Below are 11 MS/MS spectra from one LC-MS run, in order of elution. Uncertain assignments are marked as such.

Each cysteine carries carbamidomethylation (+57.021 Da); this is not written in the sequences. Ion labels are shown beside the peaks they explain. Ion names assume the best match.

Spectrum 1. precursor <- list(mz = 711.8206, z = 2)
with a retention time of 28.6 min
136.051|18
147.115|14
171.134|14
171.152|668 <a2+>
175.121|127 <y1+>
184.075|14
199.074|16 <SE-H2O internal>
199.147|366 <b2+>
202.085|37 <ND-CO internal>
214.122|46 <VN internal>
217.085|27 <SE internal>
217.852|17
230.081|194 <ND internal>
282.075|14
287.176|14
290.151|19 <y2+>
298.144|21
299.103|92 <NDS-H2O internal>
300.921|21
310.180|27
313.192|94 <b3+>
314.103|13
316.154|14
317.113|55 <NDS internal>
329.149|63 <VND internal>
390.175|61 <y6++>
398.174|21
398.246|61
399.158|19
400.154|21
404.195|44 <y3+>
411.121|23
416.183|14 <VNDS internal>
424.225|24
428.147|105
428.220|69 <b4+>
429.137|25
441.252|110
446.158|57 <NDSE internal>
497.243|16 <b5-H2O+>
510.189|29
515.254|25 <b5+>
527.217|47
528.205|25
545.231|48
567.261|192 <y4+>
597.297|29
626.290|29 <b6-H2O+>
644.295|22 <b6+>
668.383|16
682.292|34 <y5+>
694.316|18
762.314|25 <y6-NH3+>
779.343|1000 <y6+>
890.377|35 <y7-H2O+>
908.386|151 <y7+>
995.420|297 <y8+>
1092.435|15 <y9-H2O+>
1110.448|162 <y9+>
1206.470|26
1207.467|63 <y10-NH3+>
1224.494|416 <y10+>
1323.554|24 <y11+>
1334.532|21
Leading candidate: VVNDSEPDYNDR [0.99]
Precursor mass error: +14.6 ppm
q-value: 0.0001
Precursor neutral mass: 1421.627 Da
Residues whose order the peaks leave open: none

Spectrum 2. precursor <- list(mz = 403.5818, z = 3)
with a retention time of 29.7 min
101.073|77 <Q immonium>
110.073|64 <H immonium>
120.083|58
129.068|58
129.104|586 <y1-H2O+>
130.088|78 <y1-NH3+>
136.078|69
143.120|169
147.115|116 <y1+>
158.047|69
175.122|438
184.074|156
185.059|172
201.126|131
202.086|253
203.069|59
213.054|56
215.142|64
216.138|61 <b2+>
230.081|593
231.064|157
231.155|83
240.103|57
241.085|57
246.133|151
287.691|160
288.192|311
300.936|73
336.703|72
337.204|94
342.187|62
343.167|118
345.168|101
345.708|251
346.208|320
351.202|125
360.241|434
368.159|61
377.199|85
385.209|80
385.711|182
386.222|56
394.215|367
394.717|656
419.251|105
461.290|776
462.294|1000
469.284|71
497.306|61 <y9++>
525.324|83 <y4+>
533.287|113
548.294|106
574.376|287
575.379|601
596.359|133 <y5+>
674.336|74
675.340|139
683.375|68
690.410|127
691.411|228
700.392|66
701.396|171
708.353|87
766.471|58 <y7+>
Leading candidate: SKLNGLAHQIK [0.90]
Precursor mass error: +16.4 ppm
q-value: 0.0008
Precursor neutral mass: 1207.724 Da
Residues whose order the peaks leave open: S1-K2, L3-N4, G5-L6, H8-I10

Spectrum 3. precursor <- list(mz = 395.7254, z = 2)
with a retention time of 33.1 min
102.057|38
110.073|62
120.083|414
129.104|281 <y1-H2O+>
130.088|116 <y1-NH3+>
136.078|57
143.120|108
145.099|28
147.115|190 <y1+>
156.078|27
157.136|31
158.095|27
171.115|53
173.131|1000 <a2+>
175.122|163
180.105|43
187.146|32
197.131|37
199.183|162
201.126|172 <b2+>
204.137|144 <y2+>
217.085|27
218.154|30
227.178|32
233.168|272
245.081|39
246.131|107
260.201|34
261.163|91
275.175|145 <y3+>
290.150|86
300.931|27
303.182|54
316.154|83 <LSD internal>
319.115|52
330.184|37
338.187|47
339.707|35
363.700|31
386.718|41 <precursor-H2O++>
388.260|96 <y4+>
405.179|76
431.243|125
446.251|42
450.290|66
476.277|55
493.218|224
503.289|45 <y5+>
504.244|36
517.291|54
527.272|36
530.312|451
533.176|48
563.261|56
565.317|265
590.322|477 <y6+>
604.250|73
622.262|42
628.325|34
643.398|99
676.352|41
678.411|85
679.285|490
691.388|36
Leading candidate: SLSDIAGK [0.99]
Precursor mass error: +16.4 ppm
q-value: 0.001
Precursor neutral mass: 789.436 Da
Residues whose order the peaks leave open: S1-L2

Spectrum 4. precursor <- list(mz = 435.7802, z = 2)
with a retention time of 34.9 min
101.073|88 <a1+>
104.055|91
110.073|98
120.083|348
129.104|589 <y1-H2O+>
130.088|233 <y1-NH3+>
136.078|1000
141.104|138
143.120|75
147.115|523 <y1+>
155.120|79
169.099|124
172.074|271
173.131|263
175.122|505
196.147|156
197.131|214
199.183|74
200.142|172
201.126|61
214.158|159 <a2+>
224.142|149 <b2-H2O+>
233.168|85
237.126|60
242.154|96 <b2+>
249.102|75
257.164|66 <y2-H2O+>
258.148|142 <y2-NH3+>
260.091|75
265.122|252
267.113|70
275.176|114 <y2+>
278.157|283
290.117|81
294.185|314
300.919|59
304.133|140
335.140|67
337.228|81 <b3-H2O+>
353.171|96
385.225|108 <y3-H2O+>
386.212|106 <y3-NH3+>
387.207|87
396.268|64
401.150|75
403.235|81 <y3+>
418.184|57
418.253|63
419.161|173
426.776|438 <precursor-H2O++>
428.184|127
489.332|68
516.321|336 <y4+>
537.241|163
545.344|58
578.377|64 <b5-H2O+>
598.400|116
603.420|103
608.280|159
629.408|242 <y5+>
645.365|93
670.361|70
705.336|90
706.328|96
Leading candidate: QLILQQK [0.99]
Precursor mass error: +14.2 ppm
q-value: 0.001
Precursor neutral mass: 869.546 Da
Residues whose order the peaks leave open: Q1-L2
Likely interfering peptide: KVVISAPASGDMK (3+, m/z 434.91): y2+ (278.157), y5+ (537.241), b6+ (598.400), y6+ (608.280), y7+ (705.336)

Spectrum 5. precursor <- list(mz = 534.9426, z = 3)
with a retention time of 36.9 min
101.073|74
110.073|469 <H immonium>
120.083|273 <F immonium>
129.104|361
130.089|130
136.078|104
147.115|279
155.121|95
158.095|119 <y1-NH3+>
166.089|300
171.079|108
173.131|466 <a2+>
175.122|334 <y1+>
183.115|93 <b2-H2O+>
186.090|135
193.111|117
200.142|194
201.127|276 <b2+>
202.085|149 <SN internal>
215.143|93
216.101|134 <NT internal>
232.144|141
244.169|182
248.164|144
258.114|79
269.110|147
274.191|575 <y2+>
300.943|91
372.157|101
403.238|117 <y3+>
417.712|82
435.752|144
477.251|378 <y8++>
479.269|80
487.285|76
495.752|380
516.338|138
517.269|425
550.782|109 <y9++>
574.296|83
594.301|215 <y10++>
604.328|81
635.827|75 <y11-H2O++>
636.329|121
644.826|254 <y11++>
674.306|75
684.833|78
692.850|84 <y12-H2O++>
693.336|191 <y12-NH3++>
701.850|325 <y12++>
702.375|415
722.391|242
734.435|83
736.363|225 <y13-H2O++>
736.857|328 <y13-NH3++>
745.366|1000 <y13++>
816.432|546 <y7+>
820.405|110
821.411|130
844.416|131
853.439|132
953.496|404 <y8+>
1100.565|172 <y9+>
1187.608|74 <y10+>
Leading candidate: ISNTSFHNGEIEVR [0.99]
Precursor mass error: +16.3 ppm
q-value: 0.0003
Precursor neutral mass: 1601.806 Da
Residues whose order the peaks leave open: N8-I11

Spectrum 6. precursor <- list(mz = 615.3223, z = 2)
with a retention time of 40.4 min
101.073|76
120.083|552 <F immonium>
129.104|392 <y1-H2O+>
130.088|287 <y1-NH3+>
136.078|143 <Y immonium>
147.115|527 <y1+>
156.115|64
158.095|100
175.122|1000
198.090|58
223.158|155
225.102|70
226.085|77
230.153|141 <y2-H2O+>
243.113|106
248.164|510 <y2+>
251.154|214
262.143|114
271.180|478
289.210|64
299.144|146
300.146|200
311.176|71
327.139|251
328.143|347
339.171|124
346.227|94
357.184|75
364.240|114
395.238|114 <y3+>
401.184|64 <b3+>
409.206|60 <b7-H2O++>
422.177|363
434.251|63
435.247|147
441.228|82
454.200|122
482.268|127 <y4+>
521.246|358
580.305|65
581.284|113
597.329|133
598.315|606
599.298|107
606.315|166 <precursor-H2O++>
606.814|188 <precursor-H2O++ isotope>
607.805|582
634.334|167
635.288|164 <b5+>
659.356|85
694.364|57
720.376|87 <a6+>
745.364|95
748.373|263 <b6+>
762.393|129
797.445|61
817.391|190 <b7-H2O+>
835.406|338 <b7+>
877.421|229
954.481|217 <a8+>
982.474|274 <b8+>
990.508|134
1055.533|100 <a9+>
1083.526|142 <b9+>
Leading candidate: RDEYALSFTK [0.99]
Precursor mass error: +17.3 ppm
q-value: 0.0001
Precursor neutral mass: 1228.630 Da
Residues whose order the peaks leave open: R1-E3, Y4-A5

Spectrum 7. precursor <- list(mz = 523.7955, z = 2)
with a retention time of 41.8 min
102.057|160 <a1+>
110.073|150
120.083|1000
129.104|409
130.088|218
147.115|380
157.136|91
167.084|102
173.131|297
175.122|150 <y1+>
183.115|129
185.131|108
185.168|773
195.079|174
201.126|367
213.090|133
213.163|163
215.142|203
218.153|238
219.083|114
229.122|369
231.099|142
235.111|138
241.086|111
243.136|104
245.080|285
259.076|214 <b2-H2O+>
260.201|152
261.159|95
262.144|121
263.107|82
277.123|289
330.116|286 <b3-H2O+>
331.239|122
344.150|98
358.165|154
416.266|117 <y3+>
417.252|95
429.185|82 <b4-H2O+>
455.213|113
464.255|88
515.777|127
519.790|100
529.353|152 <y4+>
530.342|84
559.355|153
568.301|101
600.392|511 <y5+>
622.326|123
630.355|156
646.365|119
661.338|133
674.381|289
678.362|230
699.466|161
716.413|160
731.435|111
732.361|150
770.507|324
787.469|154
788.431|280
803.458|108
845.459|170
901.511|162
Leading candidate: EM(ox)AVALLQR [0.90]
Precursor mass error: +16.6 ppm
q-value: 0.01
Precursor neutral mass: 1045.576 Da
Residues whose order the peaks leave open: E1-V4, L7-Q8

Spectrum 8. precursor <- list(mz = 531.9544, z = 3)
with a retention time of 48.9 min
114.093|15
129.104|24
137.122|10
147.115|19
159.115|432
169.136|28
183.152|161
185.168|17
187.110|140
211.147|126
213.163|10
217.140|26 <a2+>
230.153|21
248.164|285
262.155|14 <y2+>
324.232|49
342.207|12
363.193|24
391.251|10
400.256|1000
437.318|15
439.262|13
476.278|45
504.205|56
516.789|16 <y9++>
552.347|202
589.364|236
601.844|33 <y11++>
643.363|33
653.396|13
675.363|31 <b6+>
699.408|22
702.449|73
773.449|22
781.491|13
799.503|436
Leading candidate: LMM(ox)GILAGRPFESR [0.70] / LM(ox)MGILAGRPFESR [0.15]
Precursor neutral mass: 1592.841 Da

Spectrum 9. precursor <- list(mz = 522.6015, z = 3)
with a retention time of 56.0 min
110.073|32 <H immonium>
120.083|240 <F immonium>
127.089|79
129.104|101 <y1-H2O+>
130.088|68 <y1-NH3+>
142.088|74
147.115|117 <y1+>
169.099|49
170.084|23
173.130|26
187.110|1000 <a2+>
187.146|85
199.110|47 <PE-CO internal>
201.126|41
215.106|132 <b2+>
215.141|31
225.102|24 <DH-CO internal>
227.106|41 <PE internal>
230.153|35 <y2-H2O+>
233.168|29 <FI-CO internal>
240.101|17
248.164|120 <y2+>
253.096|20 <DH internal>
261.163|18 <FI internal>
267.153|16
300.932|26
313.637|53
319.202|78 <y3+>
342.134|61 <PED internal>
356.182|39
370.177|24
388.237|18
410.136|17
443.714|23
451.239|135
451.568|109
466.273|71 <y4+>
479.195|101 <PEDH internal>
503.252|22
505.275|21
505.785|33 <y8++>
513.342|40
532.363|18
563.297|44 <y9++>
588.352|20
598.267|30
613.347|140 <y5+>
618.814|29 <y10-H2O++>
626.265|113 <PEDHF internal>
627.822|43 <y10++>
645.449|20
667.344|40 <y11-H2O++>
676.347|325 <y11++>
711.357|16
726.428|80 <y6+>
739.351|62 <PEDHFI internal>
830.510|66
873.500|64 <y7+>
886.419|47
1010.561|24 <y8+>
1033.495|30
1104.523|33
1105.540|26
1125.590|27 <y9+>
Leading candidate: DVPEDHFIFFATK [0.99]
Precursor mass error: +16.9 ppm
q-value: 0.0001
Precursor neutral mass: 1564.783 Da
Residues whose order the peaks leave open: D1-V2

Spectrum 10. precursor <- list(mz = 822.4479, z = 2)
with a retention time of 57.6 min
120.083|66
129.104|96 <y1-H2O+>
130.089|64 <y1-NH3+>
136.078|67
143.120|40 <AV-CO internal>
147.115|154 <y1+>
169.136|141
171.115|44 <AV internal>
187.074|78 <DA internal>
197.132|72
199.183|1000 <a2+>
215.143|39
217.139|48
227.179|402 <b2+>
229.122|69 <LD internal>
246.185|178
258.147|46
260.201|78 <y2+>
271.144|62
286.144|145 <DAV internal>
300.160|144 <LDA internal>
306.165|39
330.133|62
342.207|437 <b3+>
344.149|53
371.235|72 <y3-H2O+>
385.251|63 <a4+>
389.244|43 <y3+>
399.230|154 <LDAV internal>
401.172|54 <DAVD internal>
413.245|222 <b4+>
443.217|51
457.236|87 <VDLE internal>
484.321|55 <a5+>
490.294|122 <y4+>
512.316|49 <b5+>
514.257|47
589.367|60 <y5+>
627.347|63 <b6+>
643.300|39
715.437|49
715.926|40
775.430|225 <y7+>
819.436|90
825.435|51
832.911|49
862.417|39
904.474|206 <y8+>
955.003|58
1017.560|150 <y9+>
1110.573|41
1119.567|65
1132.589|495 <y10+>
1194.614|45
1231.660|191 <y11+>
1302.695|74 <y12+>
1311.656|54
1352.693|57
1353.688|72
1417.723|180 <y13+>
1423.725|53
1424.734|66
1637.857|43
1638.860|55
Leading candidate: LLDAVDLEGEVTELK [0.90]
Precursor mass error: +8.9 ppm
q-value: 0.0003
Precursor neutral mass: 1642.881 Da
Residues whose order the peaks leave open: G9-E10

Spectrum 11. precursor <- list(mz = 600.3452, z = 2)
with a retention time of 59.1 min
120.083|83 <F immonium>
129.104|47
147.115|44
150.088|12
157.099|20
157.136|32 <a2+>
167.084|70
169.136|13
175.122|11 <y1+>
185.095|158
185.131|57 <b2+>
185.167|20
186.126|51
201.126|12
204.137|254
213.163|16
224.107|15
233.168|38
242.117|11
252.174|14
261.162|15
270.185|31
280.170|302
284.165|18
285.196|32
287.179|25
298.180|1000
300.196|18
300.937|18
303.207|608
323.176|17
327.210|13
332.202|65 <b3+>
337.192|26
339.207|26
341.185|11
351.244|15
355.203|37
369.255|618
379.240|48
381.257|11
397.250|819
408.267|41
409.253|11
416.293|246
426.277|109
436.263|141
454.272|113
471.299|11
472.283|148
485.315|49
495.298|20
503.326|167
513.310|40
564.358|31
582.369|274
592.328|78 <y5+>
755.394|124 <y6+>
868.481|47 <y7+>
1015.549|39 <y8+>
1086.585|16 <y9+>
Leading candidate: IAFLYGVFNR [0.90]
Precursor mass error: +21.6 ppm
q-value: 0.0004
Precursor neutral mass: 1198.676 Da
Residues whose order the peaks leave open: G6-N9

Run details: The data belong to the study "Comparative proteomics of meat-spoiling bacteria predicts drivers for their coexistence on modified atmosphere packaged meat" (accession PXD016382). Conditions of this sample: material: bacterial cells; medium: meat simulation medium; time: exponential growth phase. The enzyme used for digestion was trypsin. MS instrument: Q Exactive HF-X | fragmentation: HCD.